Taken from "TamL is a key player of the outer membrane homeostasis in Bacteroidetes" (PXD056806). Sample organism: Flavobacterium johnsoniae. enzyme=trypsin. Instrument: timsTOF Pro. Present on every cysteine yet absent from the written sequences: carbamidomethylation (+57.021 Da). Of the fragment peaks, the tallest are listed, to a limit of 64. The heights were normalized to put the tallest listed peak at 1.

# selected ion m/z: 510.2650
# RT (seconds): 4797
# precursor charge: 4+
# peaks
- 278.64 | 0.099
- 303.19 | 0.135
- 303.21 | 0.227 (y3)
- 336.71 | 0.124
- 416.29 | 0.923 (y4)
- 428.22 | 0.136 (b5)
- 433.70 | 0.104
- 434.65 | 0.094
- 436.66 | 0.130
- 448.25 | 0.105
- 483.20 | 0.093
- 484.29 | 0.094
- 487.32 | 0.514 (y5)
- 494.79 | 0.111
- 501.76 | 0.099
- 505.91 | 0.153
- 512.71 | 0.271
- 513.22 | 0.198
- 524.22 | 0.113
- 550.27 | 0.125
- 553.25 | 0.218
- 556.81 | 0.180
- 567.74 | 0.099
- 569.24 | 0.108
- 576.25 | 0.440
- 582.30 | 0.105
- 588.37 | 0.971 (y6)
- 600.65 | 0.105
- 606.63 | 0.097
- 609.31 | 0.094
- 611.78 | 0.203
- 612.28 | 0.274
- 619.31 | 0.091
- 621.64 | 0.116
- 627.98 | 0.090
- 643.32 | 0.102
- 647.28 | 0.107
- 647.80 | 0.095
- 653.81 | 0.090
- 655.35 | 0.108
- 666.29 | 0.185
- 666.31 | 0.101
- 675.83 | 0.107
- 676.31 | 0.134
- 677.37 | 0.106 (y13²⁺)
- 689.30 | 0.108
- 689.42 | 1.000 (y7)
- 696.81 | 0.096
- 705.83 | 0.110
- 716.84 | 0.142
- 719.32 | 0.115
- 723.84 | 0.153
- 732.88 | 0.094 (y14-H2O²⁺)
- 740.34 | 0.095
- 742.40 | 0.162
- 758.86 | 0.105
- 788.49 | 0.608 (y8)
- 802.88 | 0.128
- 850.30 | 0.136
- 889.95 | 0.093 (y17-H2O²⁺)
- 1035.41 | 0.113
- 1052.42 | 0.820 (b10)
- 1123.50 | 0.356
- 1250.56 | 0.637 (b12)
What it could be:
* LAGDAQELESVVVTTALGVK, carrying a calcium ion in place of two protons (+37.947 Da) at an undetermined site (about even)